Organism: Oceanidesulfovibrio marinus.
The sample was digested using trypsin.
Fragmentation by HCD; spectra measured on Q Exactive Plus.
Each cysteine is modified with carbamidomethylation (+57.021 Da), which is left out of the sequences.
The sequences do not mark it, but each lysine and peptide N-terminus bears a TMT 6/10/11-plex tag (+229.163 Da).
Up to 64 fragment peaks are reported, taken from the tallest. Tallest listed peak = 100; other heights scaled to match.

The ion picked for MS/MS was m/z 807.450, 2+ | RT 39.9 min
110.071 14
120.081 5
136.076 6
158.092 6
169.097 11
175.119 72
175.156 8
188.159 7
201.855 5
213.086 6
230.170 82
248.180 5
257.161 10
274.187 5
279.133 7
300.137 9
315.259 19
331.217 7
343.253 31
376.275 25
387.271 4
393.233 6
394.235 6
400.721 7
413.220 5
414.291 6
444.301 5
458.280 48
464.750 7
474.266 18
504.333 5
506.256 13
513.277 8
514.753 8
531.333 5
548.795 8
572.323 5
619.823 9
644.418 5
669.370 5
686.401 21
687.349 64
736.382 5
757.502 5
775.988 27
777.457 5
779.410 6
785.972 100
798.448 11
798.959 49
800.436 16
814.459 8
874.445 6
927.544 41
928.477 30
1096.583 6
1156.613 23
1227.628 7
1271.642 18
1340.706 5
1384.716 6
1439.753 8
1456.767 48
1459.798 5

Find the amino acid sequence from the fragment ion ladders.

With m/z 807.450 and charge 2+, the precursor has a neutral mass of 1612.885 Da.

y ions, from the C-terminus, starting at water plus a proton (19.018):
y1 175.119: +156.101 = R
y2 274.187: +99.068 = V
y3 387.271: +113.084 = L/I
y(n) 686.401: +299.130 = a gap, left open
y(n) 814.459: +128.058 = Q
y(n) 927.544: +113.085 = L/I
y(n) 1156.613: +229.069 = perhaps D + N (order unknown)
y(n) 1271.642: +115.029 = D
Remaining mass between the last y ion and MH+: 342.25 = L/I with the terminal +229.16

b series, read from the N-terminus, starting from a proton (1.007):
b1 343.253: +342.246 = L/I with the terminal +229.16
b2 458.280: +115.027 = D
b3 572.323: +114.043 = N
b4 687.349: +115.026 = D
b5 800.436: +113.087 = L/I
b(n) 1096.583: +296.147 = a gap, left open
b(n) 1227.628: +131.045 = M
b(n) 1340.706: +113.078 = L/I
Last b -> MH+ - H2O (whole peptide): 255.18 = perhaps R + V (order unknown)

Between the cleavages of b 1096.583 and y 686.401, by the precursor mass: 168.08 = perhaps A + P (order unknown)

Sequence with mass gaps: LDNDLQ[gap 168.08]MLVR. Any L could be I.

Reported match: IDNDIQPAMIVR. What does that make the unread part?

PA weighs 168.090, for the gap of 168.08.
Whole peptide: calculated 1612.881 Da, measured 1612.885.

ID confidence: 0.99
Peaks accounted for:
158.092 y1-NH3
169.097 int PA
175.119 y1
230.170 cleaved tag
257.161 y2-NH3
274.187 y2
300.137 int PAM
315.259 a1
343.253 b1
387.271 y3
413.220 int PAMI
458.280 b2
513.277 y9-NH3^2+
572.323 b3
669.370 y6-NH3
686.401 y6
687.349 b4
798.448 prec-H2O^2+
800.436 b5
814.459 y7
927.544 y8
1096.583 b8
1156.613 y10
1227.628 b9
1271.642 y11
1340.706 b10